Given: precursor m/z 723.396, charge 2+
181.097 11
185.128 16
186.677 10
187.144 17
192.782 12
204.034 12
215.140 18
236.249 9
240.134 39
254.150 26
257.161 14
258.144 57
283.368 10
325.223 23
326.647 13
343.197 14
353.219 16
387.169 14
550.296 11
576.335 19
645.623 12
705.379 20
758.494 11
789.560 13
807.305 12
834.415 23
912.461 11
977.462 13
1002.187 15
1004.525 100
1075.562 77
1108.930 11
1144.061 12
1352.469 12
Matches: {"VGTLAGLEESTLQK": "high, 90%"}
Protein: Phosphoserine phosphatase (serB, Q8KFZ7)
Taxon: Chlorobaculum tepidum
Explained peaks: 576.335 [y5], 705.379 [y6 +E], 834.415 [y7 +E], 1004.525 [y9 +GL], 1075.562 [y10 +A], 258.144 [b3 +VGT], 257.161 [y2-H2O], 240.134 [b3-H2O], 353.219 [b4-H2O], 185.128 [internal LA], 187.144 [internal TL-CO], 215.140 [internal TL], 343.197 [internal TLQ]

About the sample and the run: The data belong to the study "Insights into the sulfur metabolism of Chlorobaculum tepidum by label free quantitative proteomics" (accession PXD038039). Sample source (organism): Chlorobaculum tepidum TLS. Protein cleavage by trypsin. Fragmented by HCD.